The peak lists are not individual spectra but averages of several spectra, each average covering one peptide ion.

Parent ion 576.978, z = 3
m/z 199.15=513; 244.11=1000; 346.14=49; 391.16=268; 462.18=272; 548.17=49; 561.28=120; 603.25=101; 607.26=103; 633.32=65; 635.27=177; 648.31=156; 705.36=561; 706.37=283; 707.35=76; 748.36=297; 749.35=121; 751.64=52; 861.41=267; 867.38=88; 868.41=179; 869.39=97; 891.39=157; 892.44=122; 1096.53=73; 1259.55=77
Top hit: LIDKYDLYGSVAFPK
Est. probability: 99%
PTMs: none
Formula: C83H125N17O23
Monoisotopic mass: 1727.9134 Da
Matched intensity: 83%
Backbone bonds with an ion: 11 of 14
Protein: Sucrose-phosphate synthase (SPS, P31927)
Location: 549-563
Taxon: Zea mays
Order taken from the database: D3-K4, P14-K15
Peaks accounted for:
ion	m/z
y2	244.11
y3	391.16
y4	462.18
y5	561.28
y6	648.31
y7	705.36
y8	868.41
y10	1096.53
y11	1259.55
y13++	751.64
b5	633.32
b6	748.36
b7	861.41
a2	199.15
y7 13C	706.37
b6 13C	749.35
y8 13C	869.39

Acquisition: Origin (species): Zea mays. Fragmentation mode: HCD. The fragment scans are low resolution (about ±0.5 m/z).